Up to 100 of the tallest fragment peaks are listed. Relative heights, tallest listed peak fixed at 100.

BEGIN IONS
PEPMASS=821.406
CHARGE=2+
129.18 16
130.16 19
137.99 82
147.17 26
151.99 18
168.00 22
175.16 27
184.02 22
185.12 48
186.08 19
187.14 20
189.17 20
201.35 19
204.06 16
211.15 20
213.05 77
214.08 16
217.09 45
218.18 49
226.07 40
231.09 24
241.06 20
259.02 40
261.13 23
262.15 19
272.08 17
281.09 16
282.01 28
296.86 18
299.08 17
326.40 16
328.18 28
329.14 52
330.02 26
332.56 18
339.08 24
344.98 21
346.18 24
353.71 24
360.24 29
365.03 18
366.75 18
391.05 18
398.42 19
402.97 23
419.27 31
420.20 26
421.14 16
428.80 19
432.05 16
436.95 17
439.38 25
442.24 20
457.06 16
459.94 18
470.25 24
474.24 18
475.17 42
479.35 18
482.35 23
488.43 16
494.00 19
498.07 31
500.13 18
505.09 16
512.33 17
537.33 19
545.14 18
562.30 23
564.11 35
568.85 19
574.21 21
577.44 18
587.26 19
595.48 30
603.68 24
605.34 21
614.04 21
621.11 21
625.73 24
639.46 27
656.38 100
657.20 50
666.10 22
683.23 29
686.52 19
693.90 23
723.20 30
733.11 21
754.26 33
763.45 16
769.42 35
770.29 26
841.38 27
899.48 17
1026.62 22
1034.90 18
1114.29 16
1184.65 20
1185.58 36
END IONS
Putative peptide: VLFASQEIPAS(+79.97)PFR
Posterior probability: 99%
Mods: phosphorylation on S11
Calculated mass: 1640.7964 Da
Bond coverage: 5 of 13
Source protein: Filamin-B (Flnb, Q80X90)
Protein positions: 823-836
Observed mass: 1640.797 Da
Interpreted peaks:
656.38,y_6-H3PO4
213.05,b_2
185.12,a_2
769.42,y_7-H3PO4
754.26,y_6
419.27,y_3
360.24,b_3
175.16,y_1
1026.62,y_9-H3PO4
1184.65,y_11-H3PO4
500.13,b_5-H2O

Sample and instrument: The sample was sourced from Mus musculus. The sample: material: endothelial cells; extract: phosphopeptide enrichment, Fe-NTA. The measurements were made on Orbitrap Fusion Lumos. Fragment tolerance: 0.5 m/z.